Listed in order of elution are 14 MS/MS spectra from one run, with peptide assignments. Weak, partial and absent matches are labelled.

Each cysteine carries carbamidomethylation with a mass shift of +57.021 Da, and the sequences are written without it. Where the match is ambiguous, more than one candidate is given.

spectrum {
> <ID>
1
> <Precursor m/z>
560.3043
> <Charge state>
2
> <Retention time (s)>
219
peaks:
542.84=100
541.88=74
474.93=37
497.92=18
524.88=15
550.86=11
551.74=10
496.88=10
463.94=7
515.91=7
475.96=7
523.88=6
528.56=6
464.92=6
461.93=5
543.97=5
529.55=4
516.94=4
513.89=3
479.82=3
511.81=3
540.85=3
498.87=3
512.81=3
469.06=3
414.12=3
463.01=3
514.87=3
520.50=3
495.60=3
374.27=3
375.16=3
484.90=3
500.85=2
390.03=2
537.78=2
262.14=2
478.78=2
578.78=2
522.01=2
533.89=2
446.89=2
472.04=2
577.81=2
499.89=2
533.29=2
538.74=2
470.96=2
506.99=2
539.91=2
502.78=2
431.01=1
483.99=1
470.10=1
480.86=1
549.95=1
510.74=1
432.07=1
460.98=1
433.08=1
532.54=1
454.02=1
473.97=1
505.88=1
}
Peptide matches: no confident match

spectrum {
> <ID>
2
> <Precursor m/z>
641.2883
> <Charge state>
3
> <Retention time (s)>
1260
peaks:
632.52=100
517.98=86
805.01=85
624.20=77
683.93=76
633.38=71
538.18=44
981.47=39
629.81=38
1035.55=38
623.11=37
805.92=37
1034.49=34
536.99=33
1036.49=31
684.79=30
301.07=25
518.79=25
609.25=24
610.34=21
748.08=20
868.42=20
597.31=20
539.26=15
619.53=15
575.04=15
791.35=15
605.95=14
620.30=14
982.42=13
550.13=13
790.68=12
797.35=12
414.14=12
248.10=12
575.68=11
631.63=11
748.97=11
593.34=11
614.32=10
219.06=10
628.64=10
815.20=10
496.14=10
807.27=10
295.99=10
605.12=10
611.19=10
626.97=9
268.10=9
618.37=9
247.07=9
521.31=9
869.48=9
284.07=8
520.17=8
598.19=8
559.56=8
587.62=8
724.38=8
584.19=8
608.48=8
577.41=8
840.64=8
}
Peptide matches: unassigned

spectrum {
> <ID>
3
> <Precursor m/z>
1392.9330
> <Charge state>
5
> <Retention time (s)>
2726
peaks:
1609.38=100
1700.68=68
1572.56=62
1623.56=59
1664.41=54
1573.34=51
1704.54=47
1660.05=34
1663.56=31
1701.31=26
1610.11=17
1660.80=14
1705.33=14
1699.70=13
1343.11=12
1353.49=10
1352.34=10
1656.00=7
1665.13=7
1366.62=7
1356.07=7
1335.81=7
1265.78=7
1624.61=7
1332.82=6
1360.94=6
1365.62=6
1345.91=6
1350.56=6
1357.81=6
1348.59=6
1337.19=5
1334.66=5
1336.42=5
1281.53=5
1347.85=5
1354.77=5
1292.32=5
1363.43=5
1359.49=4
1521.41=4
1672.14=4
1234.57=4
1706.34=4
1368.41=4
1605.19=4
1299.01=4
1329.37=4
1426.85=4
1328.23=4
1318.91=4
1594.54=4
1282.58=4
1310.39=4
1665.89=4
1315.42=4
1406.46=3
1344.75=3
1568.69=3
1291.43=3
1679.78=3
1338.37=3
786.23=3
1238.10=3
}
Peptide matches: not identified

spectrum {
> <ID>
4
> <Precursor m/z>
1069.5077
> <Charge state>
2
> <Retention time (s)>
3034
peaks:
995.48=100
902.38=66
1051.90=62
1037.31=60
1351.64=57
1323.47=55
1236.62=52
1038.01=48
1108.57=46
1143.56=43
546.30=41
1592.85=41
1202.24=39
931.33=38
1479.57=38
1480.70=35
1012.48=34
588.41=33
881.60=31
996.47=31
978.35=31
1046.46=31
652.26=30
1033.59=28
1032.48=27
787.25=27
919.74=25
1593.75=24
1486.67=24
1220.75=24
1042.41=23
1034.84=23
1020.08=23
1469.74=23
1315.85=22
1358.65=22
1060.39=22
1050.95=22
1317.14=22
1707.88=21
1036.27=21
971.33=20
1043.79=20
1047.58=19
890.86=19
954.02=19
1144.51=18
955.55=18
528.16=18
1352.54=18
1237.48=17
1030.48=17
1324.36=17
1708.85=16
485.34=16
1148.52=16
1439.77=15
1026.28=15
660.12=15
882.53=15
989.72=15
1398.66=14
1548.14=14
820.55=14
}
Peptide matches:
  PYAVDLQDQINTQTQEM[Oxidation]K, probability 0.90
Identified fragments:
m/z 546.30: b5
m/z 652.26: y5
m/z 881.60: y7
m/z 882.53: y7+i
m/z 902.38: b8
m/z 995.48: y8
m/z 996.47: y8+i
m/z 1012.48: b9-H2O
m/z 1030.48: b9
m/z 1060.39: precursor-H2O^2
m/z 1108.57: y9
m/z 1143.56: b10
m/z 1144.51: b10+i
m/z 1236.62: y10
m/z 1237.48: y10+i
m/z 1351.64: y11
m/z 1352.54: y11+i
m/z 1358.65: b12
m/z 1469.74: b13-NH3
m/z 1479.57: y12
m/z 1480.70: y12+i
m/z 1486.67: b13
m/z 1592.85: y13
m/z 1593.75: y13+i
m/z 1707.88: y14
m/z 1708.85: y14+i

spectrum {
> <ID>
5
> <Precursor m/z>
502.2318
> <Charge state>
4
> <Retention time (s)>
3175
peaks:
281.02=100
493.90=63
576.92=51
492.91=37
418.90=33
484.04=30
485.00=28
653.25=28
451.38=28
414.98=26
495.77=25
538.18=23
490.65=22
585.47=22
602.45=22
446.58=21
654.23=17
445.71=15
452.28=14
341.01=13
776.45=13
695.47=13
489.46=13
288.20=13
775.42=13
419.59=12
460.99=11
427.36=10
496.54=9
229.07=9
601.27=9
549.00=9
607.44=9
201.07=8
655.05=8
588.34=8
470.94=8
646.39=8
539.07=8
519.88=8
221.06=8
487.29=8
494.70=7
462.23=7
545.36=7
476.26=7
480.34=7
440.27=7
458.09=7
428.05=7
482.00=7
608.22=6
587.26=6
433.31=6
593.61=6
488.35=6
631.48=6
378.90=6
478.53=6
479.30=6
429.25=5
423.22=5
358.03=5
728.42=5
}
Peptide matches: unidentified

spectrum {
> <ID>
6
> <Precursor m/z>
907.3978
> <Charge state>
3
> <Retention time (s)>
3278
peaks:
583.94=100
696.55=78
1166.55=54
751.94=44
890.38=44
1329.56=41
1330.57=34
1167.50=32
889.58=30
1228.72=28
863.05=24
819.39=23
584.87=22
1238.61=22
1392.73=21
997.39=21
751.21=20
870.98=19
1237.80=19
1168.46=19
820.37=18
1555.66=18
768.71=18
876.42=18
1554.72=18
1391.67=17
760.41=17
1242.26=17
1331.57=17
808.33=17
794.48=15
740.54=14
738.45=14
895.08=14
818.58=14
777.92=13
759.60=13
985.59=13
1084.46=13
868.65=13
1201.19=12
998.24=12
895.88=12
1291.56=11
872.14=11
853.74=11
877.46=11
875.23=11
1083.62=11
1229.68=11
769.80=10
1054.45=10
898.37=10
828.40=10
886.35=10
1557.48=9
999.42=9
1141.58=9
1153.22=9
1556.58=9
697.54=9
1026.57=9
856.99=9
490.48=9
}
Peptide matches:
  DQPNVSSACLEFKCSGMLYDQDR, probability 0.35
  something unlisted, probability 0.65
Identified fragments:
m/z 696.55: y5
m/z 697.54: y5+i
m/z 760.41: y12^2
m/z 997.39: y8
m/z 998.24: y8+i
m/z 1054.45: b10-H2O
m/z 1084.46: y9

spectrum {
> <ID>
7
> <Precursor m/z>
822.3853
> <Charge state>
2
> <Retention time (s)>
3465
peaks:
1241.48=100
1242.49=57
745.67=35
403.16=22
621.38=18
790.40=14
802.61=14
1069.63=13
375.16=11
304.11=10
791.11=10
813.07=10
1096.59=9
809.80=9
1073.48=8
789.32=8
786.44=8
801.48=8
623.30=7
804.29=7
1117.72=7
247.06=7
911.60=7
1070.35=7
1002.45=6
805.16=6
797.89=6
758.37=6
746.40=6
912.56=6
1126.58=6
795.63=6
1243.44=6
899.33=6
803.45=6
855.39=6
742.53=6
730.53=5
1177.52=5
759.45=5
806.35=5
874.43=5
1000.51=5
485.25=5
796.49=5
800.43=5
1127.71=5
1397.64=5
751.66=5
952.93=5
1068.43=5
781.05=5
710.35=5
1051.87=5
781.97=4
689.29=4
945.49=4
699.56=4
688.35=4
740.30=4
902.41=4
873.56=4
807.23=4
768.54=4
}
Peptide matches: unidentified

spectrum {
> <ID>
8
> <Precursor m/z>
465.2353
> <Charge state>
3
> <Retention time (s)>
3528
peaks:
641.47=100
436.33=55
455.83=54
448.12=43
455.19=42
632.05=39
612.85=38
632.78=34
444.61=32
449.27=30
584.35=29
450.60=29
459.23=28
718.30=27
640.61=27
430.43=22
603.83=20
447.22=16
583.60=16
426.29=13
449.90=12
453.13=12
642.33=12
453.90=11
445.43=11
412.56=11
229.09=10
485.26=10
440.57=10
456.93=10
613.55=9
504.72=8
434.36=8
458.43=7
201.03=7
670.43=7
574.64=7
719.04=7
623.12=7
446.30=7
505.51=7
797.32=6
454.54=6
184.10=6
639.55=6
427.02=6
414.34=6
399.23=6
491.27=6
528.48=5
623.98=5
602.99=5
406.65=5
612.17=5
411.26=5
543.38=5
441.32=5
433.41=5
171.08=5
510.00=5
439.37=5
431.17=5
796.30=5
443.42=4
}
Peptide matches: no reliable match

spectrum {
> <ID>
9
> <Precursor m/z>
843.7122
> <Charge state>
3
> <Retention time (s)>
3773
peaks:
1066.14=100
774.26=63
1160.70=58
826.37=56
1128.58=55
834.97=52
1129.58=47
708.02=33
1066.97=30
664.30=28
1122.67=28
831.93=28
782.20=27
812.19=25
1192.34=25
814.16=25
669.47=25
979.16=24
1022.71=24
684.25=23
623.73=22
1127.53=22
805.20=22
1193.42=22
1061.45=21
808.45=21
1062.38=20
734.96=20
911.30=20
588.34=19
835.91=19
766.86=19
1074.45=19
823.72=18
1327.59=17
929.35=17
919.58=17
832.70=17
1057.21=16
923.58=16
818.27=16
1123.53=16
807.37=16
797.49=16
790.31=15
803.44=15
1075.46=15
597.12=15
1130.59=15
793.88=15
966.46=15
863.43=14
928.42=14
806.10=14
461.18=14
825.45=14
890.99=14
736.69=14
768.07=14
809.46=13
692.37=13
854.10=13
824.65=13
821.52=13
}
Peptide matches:
  MEGGSTEIGAQMPSLEGGLSTSDM[Oxidation]K, probability 0.90
Identified fragments:
m/z 597.12: y5
m/z 669.47: y13^2
m/z 684.25: y6
m/z 692.37: b7
m/z 734.96: y14^2
m/z 797.49: y7
m/z 805.20: b8
m/z 806.10: b8+i
m/z 911.30: y9
m/z 919.58: y18^2
m/z 923.58: b19^2
m/z 1061.45: b11
m/z 1192.34: b12
m/z 1193.42: b12+i

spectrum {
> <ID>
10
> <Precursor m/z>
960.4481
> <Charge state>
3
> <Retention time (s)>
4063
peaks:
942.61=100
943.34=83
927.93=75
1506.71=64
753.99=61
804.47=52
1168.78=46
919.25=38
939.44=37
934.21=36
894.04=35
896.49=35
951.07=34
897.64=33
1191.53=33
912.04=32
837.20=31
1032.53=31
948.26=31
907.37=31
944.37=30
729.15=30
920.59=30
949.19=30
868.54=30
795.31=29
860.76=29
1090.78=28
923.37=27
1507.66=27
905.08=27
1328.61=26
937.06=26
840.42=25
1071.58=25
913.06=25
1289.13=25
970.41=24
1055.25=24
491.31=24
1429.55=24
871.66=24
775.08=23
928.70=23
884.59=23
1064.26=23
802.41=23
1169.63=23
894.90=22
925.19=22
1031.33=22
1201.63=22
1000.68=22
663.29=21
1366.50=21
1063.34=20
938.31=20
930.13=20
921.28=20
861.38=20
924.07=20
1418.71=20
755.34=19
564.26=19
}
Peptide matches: no reliable match

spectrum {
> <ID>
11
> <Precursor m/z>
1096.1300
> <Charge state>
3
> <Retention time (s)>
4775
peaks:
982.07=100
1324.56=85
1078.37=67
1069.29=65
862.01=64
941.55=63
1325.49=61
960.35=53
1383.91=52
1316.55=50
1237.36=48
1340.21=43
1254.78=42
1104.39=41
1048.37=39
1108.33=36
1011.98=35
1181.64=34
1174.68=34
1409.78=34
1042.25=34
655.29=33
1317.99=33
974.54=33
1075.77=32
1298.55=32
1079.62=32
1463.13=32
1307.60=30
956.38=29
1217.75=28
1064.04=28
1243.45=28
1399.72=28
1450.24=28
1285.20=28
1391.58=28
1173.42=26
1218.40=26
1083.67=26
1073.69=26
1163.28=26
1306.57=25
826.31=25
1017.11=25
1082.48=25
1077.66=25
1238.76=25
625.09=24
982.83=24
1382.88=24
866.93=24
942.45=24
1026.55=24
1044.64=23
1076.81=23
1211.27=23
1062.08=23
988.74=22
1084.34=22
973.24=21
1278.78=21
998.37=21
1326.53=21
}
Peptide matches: no confident match

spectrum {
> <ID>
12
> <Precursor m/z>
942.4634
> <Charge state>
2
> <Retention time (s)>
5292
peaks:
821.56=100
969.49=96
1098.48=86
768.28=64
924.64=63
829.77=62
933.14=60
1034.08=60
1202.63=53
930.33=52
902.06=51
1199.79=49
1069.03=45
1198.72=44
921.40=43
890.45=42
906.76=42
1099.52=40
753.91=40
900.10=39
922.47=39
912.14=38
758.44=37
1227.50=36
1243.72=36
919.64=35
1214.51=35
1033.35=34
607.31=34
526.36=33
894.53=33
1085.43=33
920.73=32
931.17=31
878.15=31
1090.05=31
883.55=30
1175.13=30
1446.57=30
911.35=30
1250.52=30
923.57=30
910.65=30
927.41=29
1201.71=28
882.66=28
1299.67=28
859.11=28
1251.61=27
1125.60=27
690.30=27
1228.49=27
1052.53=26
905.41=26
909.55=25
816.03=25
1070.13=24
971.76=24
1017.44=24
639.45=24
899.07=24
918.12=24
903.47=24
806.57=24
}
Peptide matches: not identified

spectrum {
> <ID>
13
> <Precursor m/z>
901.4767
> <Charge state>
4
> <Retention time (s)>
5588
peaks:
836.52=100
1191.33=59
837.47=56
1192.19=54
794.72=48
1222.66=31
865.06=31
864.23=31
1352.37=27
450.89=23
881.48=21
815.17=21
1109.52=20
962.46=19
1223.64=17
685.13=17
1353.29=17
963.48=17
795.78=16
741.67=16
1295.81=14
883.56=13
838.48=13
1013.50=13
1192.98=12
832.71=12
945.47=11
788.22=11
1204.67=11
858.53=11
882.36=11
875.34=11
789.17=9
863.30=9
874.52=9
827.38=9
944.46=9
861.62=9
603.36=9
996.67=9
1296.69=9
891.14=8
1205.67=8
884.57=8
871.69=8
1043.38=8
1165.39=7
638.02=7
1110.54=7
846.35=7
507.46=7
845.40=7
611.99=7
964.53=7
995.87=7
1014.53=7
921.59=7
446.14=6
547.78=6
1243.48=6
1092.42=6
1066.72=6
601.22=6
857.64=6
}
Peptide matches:
  EIAFDSSLVFIPAEFRPAPLQNM[Oxidation]LPSLM[Oxidation]APLR, probability 0.90
Identified fragments:
m/z 450.89: y8^2
m/z 507.46: y9^2
m/z 603.36: y5
m/z 638.02: y11^2
m/z 794.72: y21^3
m/z 845.40: b8-H2O
m/z 863.30: b8
m/z 891.14: y16^2
m/z 944.46: b9-H2O
m/z 962.46: b9
m/z 995.87: b18^2
m/z 1013.50: y9
m/z 1014.53: y9+i
m/z 1109.52: b10
m/z 1110.54: b10+i
m/z 1165.39: b21^2
m/z 1191.33: y21^2
m/z 1204.67: b11-H2O
m/z 1205.67: b11-H2O+i
m/z 1222.66: b11
m/z 1223.64: b11+i
m/z 1295.81: b23^2
m/z 1352.37: b24^2

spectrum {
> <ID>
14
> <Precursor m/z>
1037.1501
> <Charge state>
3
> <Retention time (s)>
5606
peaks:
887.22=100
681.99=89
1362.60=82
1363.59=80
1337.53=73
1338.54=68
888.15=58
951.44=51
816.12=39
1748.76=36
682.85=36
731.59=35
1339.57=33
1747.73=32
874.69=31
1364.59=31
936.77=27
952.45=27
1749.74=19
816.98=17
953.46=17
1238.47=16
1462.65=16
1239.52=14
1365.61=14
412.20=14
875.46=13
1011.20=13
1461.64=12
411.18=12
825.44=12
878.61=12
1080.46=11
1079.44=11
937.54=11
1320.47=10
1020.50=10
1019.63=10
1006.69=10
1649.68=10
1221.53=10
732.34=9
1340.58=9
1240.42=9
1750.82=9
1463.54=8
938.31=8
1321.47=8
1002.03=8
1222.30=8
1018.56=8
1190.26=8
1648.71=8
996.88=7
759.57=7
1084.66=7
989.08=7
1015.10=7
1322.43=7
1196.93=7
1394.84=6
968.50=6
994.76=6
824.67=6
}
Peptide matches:
  NWAWAEDM[Oxidation]AFVPTIVPWQPEYQMQR, probability 0.90
Identified fragments:
m/z 681.99: y10^2
m/z 731.59: y11^2
m/z 759.57: b13-H2O^2
m/z 816.12: b14-H2O^2
m/z 824.67: b14^2
m/z 874.69: b15^2
m/z 887.22: y14^2
m/z 936.77: y15^2
m/z 951.44: y7
m/z 952.45: y7+i
m/z 1020.50: b8
m/z 1079.44: y8
m/z 1080.46: b18^2
m/z 1221.53: b10-NH3
m/z 1238.47: b10
m/z 1239.52: b10+i
m/z 1320.47: b11-NH3
m/z 1321.47: b11-NH3+i
m/z 1337.53: b11
m/z 1338.54: b11+i
m/z 1362.60: y10
m/z 1363.59: y10+i
m/z 1461.64: y11
m/z 1648.71: b14
m/z 1747.73: b15
m/z 1748.76: b15+i

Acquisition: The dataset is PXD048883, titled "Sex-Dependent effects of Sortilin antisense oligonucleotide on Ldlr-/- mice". This one is from Mus musculus. Sample details: material: aortic arch; genotype: Ldlr knockout; medium: high-fat diet; time: 15 weeks of treatment; treatment: control antisense oligonucleotide (ASO-CT). Protein digestion was performed with trypsin. For these measurements the instrument was Orbitrap Fusion Lumos and fragmentation was done by CID. MS2 resolution: low (0.5 m/z tolerance).